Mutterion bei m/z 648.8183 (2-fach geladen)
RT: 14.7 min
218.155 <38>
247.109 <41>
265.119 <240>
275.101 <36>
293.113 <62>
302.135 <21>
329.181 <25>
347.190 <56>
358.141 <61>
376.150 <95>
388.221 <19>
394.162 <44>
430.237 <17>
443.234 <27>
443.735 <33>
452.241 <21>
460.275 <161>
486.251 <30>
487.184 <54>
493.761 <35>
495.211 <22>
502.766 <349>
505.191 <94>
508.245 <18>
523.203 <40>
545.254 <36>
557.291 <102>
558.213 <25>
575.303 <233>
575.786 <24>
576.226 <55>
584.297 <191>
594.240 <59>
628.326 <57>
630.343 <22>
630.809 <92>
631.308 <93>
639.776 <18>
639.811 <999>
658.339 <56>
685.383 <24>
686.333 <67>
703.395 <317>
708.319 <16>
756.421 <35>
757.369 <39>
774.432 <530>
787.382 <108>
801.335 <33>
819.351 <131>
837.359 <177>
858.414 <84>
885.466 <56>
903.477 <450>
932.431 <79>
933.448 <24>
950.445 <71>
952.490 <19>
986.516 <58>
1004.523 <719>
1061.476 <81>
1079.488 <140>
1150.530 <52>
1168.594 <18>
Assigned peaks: 347.190 (y3 +EAK) | 460.275 (y4 +L) | 575.303 (y5 +D) | 703.395 (y6 +K) | 774.432 (y7 +A) | 903.477 (y8 +E) | 452.241 (y8²⁺) | 1004.523 (y9 +T) | 502.766 (y9²⁺) | 584.297 (y10²⁺ +Y) | 293.113 (b2 +EY) | 394.162 (b3 +T) | 523.203 (b4 +E) | 594.240 (b5 +A) | 837.359 (b7 +KD) | 950.445 (b8 +L) | 1079.488 (b9 +E) | 1150.530 (b10 +A) | 329.181 (y3-H2O) | 557.291 (y5-H2O) | 685.383 (y6-H2O) | 756.421 (y7-H2O) | 885.466 (y8-H2O) | 443.234 (y8-H2O²⁺) | 986.516 (y9-H2O) | 493.761 (y9-H2O²⁺) | 575.786 (y10-NH3²⁺) | 275.101 (b2-H2O) | 376.150 (b3-H2O) | 505.191 (b4-H2O) | 576.226 (b5-H2O) | 819.351 (b7-H2O) | 932.431 (b8-H2O) | 1061.476 (b9-H2O) | 265.119 (a2) | 495.211 (a4) | 639.811 (p-H2O²⁺) | 302.135 (internal TEA) | 486.251 (internal KDLE)
Likeliest peptide: EYTEAKDLEAK
Estimated confidence: 0.99
Lower-ranked matches: nothing close
PTMs: none
Chemical formula: C56H89N13O22
Mass error: -1.9 ppm
Backbone bonds with an ion: 10 of 10
Precursor neutral mass: 1295.622 Da
Order not fixed by the main ion series: none

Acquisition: Organism(s): Flavobacterium sp. F52. Recorded for this sample: strain: DSM2064 (UW101); material: whole cells; medium: minimal A medium with glucose. Peptides were generated by digestion with trypsin. Note that the instrument was Orbitrap Fusion.